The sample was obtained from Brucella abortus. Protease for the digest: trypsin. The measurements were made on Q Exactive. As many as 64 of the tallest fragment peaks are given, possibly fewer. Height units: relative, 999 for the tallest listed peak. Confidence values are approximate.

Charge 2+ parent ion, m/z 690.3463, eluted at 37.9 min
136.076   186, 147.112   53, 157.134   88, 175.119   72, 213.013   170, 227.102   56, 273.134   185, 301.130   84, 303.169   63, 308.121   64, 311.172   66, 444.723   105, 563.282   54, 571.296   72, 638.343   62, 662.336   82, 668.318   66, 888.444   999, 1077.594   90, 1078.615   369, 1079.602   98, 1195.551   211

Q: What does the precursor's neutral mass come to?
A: Subtract 1.00728 from the m/z and multiply the result by 2: 1378.678 Da.

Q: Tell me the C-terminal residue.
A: It is arginine (R).

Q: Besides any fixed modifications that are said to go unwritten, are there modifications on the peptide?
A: No modifications to list.

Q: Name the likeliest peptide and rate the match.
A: {"ALSGYPEVAESTR": 0.99}

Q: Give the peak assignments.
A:
136.076,imm. Y
157.134,a2
175.119,y1
227.102,internal-PE
308.121,internal-SGY
311.172,b4-H2O
444.723,y8(2+)
563.282,y5
571.296,b6-H2O
662.336,y6
888.444,b9
1195.551,y11

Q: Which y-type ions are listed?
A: y1, y5, y6, y8 and y11.

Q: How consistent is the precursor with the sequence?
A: Theoretical m/z 690.3437; mass error +3.8 ppm.

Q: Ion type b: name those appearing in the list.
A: b9.